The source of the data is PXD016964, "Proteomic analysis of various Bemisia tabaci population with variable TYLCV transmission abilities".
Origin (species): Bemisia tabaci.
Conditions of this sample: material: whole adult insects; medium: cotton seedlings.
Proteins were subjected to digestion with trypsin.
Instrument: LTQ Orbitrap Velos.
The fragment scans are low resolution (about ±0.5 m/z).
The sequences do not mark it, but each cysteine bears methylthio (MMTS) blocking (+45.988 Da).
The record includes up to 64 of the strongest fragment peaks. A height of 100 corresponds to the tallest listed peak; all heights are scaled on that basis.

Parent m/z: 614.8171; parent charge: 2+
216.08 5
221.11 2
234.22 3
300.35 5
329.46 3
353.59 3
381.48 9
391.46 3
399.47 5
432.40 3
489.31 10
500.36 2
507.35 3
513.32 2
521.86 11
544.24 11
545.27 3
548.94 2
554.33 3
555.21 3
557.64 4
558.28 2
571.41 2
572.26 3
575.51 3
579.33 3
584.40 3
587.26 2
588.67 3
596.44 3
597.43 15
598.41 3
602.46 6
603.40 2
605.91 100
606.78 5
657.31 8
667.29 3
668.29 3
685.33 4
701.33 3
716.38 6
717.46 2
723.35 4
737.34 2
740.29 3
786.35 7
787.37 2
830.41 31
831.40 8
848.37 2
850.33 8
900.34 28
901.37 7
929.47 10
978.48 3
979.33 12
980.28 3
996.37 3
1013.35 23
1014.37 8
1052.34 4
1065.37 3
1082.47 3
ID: NTLNEIYFSK
Posterior probability: 99%
Other candidates: none
Chemical formula: C56H85N13O18
Error: +5.0 ppm
Neutral mass: 1227.620 Da
Stretches of unproven order: N1-T2
Labelled peaks: parent-18^2 at 605.91; b7-18 at 830.41; y7 at 900.34; y8 at 1013.35; y4 at 544.24; y8 isotope at 1014.37; y5 at 657.31; y7 isotope at 901.37; y6 at 786.35; b6 at 685.33; b5 at 572.26; b5-17 at 555.21; b9 at 1082.47; b8-17 at 978.48; y4 isotope at 545.27; b6-18 at 667.29; y2 at 234.22; b9-17 at 1065.37; y6 isotope at 787.37; b7 at 848.37